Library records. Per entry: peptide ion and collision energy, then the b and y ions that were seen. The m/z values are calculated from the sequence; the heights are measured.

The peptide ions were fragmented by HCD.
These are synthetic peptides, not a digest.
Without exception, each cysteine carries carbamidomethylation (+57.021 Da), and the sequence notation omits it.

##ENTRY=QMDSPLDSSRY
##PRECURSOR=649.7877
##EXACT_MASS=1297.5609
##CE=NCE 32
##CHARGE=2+
- 182.081 88 (y1)
- 260.106 48 (b2)
- 338.182 40 (y2)
- 375.133 48 (b3)
- 419.209 257 (y7²⁺)
- 425.214 73 (y3)
- 462.165 19 (b4)
- 462.725 19 (y8²⁺)
- 512.246 470 (y4)
- 559.251 130 (b10²⁺)
- 627.273 523 (y5)
- 740.357 275 (y6)
- 837.410 999 (y7)
- 924.442 458 (y8)
- 1039.469 622 (y9)
- 1170.510 91 (y10)

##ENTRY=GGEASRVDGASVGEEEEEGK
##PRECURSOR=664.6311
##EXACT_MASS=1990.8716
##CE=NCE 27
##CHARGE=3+
- 115.050 39 (b2)
- 147.113 9 (y1)
- 204.134 83 (y2)
- 244.093 81 (b3)
- 279.635 4 (b6²⁺)
- 315.130 24 (b4)
- 333.177 74 (y3)
- 360.656 5 (y6²⁺)
- 386.683 10 (b8²⁺)
- 402.162 8 (b5)
- 415.194 25 (b9²⁺)
- 425.177 14 (y7²⁺)
- 450.712 61 (b10²⁺)
- 453.688 37 (y8²⁺)
- 462.219 64 (y4)
- 494.228 118 (b11²⁺)
- 503.222 108 (y9²⁺)
- 543.762 21 (b12²⁺)
- 546.738 32 (y10²⁺)
- 558.263 38 (b6)
- 572.273 29 (b13²⁺)
- 582.257 4 (y11²⁺)
- 591.262 107 (y5)
- 636.794 14 (b14²⁺)
- 657.331 55 (b7)
- 701.316 6 (b15²⁺)
- 720.305 185 (y6)
- 765.837 6 (b16²⁺)
- 772.358 72 (b8)
- 795.866 14 (y15²⁺)
- 829.380 52 (b9)
- 839.382 79 (y16²⁺)
- 849.347 159 (y7)
- 874.900 108 (y17²⁺)
- 900.417 192 (b10)
- 906.369 999 (y8)
- 939.422 21 (y18²⁺)
- 987.449 272 (b11)
- 1005.437 103 (y9)
- 1086.517 69 (b12)
- 1092.469 65 (y10)
- 1143.539 19 (b13)
- 1220.528 6 (y12)
- 1272.582 7 (b14)
- 1335.555 4 (y13)

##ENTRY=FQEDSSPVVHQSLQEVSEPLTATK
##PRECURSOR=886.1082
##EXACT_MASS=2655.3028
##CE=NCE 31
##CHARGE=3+
- 147.113 83 (y1)
- 248.160 158 (y2)
- 276.134 999 (b2)
- 319.198 148 (y3)
- 405.177 195 (b3)
- 420.245 241 (y4)
- 520.204 66 (b4)
- 630.382 680 (y6)
- 759.425 85 (y7)
- 791.878 38 (b14²⁺)
- 834.434 231 (y15²⁺)
- 846.457 401 (y8)
- 856.400 26 (b15²⁺)
- 883.968 66 (y16²⁺)
- 945.525 189 (y9)
- 982.028 259 (y18²⁺)
- 1025.544 110 (y19²⁺)
- 1069.060 102 (y20²⁺)
- 1074.568 155 (y10)
- 1126.574 160 (y21²⁺)
- 1191.095 401 (y22²⁺)
- 1202.626 97 (y11)
- 1315.710 66 (y12)
- 1402.742 115 (y13)
- 1530.801 64 (y14)
- 1667.860 80 (y15)

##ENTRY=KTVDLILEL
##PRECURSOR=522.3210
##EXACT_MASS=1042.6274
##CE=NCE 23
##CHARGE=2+
- 132.102 542 (y1)
- 261.145 229 (y2)
- 329.218 22 (b3)
- 335.710 40 (b6²⁺)
- 374.229 191 (y3)
- 392.252 155 (b7²⁺)
- 444.245 40 (b4)
- 456.774 177 (b8²⁺)
- 487.313 40 (y4)
- 557.329 149 (b5)
- 670.413 892 (b6)
- 783.497 999 (b7)
- 912.540 994 (b8)

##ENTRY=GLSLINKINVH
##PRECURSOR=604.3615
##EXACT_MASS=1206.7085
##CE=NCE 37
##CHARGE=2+
- 156.077 999 (y1)
- 171.113 151 (b2)
- 255.145 74 (y2)
- 258.145 181 (b3)
- 362.709 16 (y6²⁺)
- 369.188 117 (y3)
- 371.229 47 (b4)
- 419.251 20 (y7²⁺)
- 475.793 14 (y8²⁺)
- 482.272 96 (y4)
- 484.313 15 (b5)
- 519.309 26 (y9²⁺)
- 610.367 56 (y5)
- 724.410 128 (y6)
- 839.535 22 (b8)
- 950.578 17 (y8)
- 953.578 25 (b9)
- 1037.610 30 (y9)
- 1052.646 48 (b10)

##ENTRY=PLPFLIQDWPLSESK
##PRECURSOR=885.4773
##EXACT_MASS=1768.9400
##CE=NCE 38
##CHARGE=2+
- 147.113 127 (y1)
- 211.144 426 (b2)
- 234.145 223 (y2)
- 450.219 329 (y4)
- 455.265 98 (b4)
- 563.304 50 (y5)
- 568.349 63 (b5)
- 660.356 999 (y6)
- 846.436 342 (y7)
- 961.463 216 (y8)
- 1089.521 177 (y9)
- 1202.605 222 (y10)
- 1315.689 141 (y11)

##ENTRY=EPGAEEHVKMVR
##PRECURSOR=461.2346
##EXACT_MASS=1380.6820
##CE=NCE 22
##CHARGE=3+
- 175.119 22 (y1)
- 267.165 25 (y4²⁺)
- 274.187 40 (y2)
- 316.699 24 (y5²⁺)
- 385.229 61 (y6²⁺)
- 405.228 34 (y3)
- 449.750 248 (y7²⁺)
- 514.271 615 (y8²⁺)
- 533.323 34 (y4)
- 549.790 54 (y9²⁺)
- 578.301 999 (y10²⁺)
- 626.827 39 (y11²⁺)

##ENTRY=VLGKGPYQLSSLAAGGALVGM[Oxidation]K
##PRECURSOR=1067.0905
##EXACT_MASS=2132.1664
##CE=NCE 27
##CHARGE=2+
- 294.148 145 (y2)
- 351.170 999 (y3)
- 398.276 323 (b4)
- 450.238 467 (y4)
- 455.298 453 (b5)
- 563.322 193 (y5)
- 748.402 464 (y8)
- 819.439 322 (y9)
- 868.456 153 (y18²⁺)
- 890.476 382 (y10)
- 956.556 284 (b9)
- 961.014 853 (y20²⁺)
- 1177.625 551 (y13)
- 1290.709 249 (y14)
- 1385.779 243 (b14)
- 1418.767 213 (y15)
- 1678.883 199 (y17)
- 1735.905 261 (y18)
- 1783.011 243 (b19)

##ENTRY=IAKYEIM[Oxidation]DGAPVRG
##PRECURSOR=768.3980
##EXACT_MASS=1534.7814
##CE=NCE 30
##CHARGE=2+
- 185.128 120 (b2)
- 232.140 48 (y2)
- 313.223 176 (b3)
- 428.262 409 (y4)
- 476.287 400 (b4)
- 499.299 76 (y5)
- 556.320 616 (y6)
- 605.329 238 (b5)
- 612.290 29 (y11²⁺)
- 671.347 252 (y7)
- 676.337 999 (y12²⁺)
- 711.856 413 (y13²⁺)
- 718.413 147 (b6)
- 730.882 30 (b13²⁺)
- 818.383 347 (y8)
- 865.449 26 (b7)
- 931.467 347 (y9)
- 980.476 57 (b8)
- 1060.509 505 (y10)
- 1108.534 61 (b10)
- 1223.573 603 (y11)
- 1351.667 81 (y12)

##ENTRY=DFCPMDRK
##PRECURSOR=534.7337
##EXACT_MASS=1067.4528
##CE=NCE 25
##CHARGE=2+
- 263.103 94 (b2)
- 303.214 102 (y2)
- 403.686 502 (y6²⁺)
- 423.133 250 (b3)
- 477.220 227 (y7²⁺)
- 646.334 999 (y5)
- 806.365 226 (y6)

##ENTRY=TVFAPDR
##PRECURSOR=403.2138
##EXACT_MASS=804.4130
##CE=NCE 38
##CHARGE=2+
- 175.119 814 (y1)
- 201.123 256 (b2)
- 387.199 352 (y3)
- 458.236 252 (y4)
- 605.304 999 (y5)

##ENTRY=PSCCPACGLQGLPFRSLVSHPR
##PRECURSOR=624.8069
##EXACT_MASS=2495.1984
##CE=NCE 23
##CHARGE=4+
- 175.119 62 (y1)
- 498.616 112 (y13³⁺)
- 505.153 179 (b4)
- 555.318 85 (y15³⁺)
- 595.331 51 (y5)
- 598.338 605 (y10²⁺)
- 608.661 90 (y16³⁺)
- 654.880 106 (y11²⁺)
- 664.691 89 (y18³⁺)
- 673.243 117 (b6)
- 683.391 999 (y12²⁺)
- 747.420 908 (y13²⁺)
- 803.962 44 (y14²⁺)
- 832.473 298 (y15²⁺)
- 833.274 111 (b7)
- 890.295 323 (b8)
- 912.489 161 (y16²⁺)
- 1003.379 110 (b9)
- 1188.459 63 (b11)

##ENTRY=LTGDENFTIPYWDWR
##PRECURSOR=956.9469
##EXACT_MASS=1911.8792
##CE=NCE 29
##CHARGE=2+
- 175.119 34 (y1)
- 215.139 44 (b2)
- 361.198 300 (y2)
- 387.187 32 (b4)
- 476.225 40 (y3)
- 516.230 26 (b5)
- 630.273 31 (b6)
- 662.305 43 (y4)
- 777.341 46 (b7)
- 825.368 51 (y5)
- 878.389 36 (b8)
- 922.421 999 (y6)
- 991.473 18 (b9)
- 1035.505 131 (y7)
- 1136.552 226 (y8)
- 1283.621 90 (y9)
- 1397.664 69 (y10)
- 1526.706 15 (y11)
- 1641.733 7 (y12)
- 1698.755 21 (y13)

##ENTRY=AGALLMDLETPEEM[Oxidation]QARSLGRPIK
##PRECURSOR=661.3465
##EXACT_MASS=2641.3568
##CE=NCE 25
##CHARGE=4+
- 129.066 100 (b2)
- 147.113 45 (y1)
- 200.103 251 (b3)
- 313.187 270 (b4)
- 426.271 139 (b5)
- 543.291 629 (y14³⁺)
- 557.312 56 (b6)
- 576.974 183 (y15³⁺)
- 672.339 103 (b7)
- 701.385 115 (y12²⁺)
- 739.705 70 (y19³⁺)
- 765.906 84 (y13²⁺)
- 777.400 72 (y20³⁺)
- 785.423 82 (b8)
- 814.433 999 (y14²⁺)
- 864.957 345 (y15²⁺)
- 914.465 58 (b9)
- 929.478 190 (y16²⁺)
- 986.020 26 (y17²⁺)
- 1043.533 133 (y18²⁺)
- 1109.054 26 (y19²⁺)